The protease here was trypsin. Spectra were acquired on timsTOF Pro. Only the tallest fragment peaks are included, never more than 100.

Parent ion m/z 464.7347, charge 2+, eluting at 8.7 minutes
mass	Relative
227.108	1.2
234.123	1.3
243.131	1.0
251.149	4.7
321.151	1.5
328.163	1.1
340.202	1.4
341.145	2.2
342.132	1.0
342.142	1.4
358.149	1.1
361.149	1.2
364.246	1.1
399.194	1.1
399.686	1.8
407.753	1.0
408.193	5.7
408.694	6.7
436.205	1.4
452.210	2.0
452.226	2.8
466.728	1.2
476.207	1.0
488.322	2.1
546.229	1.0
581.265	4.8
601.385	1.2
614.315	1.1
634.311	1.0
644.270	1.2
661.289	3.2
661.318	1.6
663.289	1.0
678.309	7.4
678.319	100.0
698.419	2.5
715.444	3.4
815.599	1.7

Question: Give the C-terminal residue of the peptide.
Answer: R = arginine.

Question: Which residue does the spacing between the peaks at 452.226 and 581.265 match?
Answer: Gap 129.039: glutamate (E), residue mass 129.043.

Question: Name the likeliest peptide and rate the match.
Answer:
1. IHPENYR (confident, 98%)

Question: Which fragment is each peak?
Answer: b2 at 251.149, y2-NH3 at 321.151, int. PEN at 341.145, y6-H2O²⁺ at 399.194, y6-NH3²⁺ at 399.686, y6²⁺ at 408.193, y3 at 452.226, y4 at 581.265, y5-NH3 at 661.289, y5 at 678.319